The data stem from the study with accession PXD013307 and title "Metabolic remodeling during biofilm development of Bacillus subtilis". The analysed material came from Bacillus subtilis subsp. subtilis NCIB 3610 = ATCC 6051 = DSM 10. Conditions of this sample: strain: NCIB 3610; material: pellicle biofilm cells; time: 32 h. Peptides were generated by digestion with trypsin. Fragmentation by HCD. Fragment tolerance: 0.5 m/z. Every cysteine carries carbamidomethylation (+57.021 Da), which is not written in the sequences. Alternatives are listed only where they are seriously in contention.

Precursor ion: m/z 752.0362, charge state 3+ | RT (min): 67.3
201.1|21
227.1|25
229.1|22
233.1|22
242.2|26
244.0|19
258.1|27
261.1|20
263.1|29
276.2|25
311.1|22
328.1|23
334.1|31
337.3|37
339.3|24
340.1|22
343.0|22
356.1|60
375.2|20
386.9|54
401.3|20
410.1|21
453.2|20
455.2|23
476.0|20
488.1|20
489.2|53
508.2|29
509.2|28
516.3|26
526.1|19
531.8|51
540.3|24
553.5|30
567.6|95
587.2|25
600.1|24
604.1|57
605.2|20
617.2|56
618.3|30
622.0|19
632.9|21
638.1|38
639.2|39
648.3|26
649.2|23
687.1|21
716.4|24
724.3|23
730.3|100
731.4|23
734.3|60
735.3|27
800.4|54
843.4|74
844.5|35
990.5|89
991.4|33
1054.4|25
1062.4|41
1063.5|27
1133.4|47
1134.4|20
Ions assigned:
276.2  y2 +EK
375.2  y3 +V
489.2  y4 +N
617.2  y5 +Q
730.3  y6 +L
843.4  y7 +I
990.5  y8 +F
334.1  b3 +DMS
604.1  b5 +RN
800.4  b7 +PV
1062.4  b9 +FD
531.8  b9(2+)
1133.4  b10 +A
567.6  b10(2+)
632.9  b11(2+) +M
1054.4  b18(2+)
258.1  y2-18
587.2  b5-17
605.2  b5 M+1
618.3  y5 M+1
731.4  y6 M+1
844.5  y7 M+1
991.4  y8 M+1
1063.5  b9 M+1
1134.4  b10 M+1
Suggested sequence: DMSRNPVFDAMFILQNVEK
Match confidence: high
Modified residues: none | Monoisotopic mass: 2253.0922 Da | Precursor mass error: -2.4 ppm | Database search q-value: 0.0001 | From protein: Plipastatin synthase subunit A (ppsA, P39845) | Species: Bacillus subtilis | Order not fixed by the main ion series: D1-S3, R4-N5, P6-V7, F8-D9